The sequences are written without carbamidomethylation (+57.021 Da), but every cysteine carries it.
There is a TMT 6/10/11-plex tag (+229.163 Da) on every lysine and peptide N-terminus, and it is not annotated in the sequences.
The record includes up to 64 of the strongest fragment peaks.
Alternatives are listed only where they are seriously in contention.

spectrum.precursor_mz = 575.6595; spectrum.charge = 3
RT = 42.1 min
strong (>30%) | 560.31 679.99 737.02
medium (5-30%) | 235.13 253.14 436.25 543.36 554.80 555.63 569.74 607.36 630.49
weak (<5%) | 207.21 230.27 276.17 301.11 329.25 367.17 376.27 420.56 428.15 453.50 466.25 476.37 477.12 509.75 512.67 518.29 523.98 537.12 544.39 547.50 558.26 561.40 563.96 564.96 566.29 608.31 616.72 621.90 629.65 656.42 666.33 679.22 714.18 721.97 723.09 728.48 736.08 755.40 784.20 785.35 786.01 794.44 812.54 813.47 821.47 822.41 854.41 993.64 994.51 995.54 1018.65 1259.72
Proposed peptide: RVLSGEFQIVNPH
Chance of being right: 0.99
Formula: C75[13C]4H126N21[15N]O21 | Monoisotopic mass: 1723.9572 Da | Share of listed intensity explained: 56% | Backbone bonds with an ion: 6 of 12 | Measured neutral mass: 1723.957 Da | Order not fixed by the main ion series: R1-E6, Q8-I9
Peak assignments: {"y2-H2O": 235.13, "y2": 253.14, "b6++": 436.25, "y4": 466.25, "b7++": 509.75, "precursor-H2O+++": 569.74, "b9++": 630.49, "b10++": 679.99, "b11++": 737.02, "b12++": 785.35}

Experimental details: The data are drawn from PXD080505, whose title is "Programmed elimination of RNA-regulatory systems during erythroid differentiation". Species in the dataset: Homo sapiens and Mus musculus. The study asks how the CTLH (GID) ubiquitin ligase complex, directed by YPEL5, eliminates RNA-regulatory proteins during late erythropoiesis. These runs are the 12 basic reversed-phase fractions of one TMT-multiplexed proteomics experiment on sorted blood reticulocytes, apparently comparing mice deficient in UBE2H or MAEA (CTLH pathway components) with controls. Conditions of this sample: material: sorted blood reticulocytes; method: TMT multiplexed, SPS-MS3 with FAIMS; fraction: BPRP fraction 10. Digestion was done with trypsin. Fragmentation: CID. Low-resolution MS/MS; allow 0.5 m/z on fragment masses.